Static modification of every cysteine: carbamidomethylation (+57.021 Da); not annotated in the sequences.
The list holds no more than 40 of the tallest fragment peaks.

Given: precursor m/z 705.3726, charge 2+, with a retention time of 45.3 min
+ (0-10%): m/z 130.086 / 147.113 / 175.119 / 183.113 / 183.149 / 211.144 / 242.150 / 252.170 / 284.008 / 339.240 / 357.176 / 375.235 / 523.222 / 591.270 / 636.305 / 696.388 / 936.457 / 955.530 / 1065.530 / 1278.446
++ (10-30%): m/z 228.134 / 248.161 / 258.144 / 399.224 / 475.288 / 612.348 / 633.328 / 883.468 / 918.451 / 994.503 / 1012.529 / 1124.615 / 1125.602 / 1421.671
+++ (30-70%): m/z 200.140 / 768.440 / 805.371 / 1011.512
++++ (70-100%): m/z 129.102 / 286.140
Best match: DGIIQDGVHNITK (confident)
Molecular formula: C60H100N18O21
Calculated mass: 1408.7310 Da
Bond coverage: 8 of 12
Source protein: ATP-dependent RNA helicase SUPV3L1, mitochondrial (SUPV3L1, Q8IYB8)
Species: Homo sapiens
Observed mass: 1408.731 Da
What each peak is:
y1 +K: 147.11
y2 +T: 248.16
y4 +NI: 475.29
y5 +H: 612.35
y7 +GV: 768.44
y8 +D: 883.47
y9 +Q: 1011.51
y10 +I: 1124.62
b3 +DGI: 286.14
b4 +I: 399.22
y1-H2O: 129.10
y1-NH3: 130.09
y9-NH3: 994.50
a3: 258.14
internal NI-CO: 200.14
internal NI: 228.13
internal IQ: 242.15
internal IQD: 357.18

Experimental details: The sample originates from Homo sapiens. The data were collected using HCD fragmentation.